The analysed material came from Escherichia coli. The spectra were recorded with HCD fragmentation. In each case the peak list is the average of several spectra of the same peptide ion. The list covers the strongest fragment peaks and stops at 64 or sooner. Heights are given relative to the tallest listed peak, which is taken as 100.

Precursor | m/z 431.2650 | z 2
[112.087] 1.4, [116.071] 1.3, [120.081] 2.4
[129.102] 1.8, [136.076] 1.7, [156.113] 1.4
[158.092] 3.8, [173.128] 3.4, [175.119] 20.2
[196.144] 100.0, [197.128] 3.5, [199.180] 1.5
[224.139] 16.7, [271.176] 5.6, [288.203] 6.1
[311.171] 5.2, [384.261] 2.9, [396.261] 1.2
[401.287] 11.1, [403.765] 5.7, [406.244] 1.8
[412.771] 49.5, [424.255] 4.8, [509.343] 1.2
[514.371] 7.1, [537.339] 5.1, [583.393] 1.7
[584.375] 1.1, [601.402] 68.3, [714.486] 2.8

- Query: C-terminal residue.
  Arginine, i.e. R.

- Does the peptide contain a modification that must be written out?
  Yes, the peptide has oxidation on M1.

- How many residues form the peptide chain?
  7 residues.

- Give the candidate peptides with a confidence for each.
  M[Oxidation]ISIILR (prob. 0.99)

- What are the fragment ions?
  112.087 (imm R-NH3) | 158.092 (y1-NH3) | 175.119 (y1) | 197.128 (b2-CH4SO) | 271.176 (y2-NH3) | 288.203 (y2) | 384.261 (y3-NH3) | 401.287 (y3) | 514.371 (y4) | 583.393 (y5-H2O) | 584.375 (y5-NH3) | 601.402 (y5) | 714.486 (y6)

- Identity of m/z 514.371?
  The annotation at m/z 514.371 is y4, which stands for the last 4 residues (IILR), charge 1+.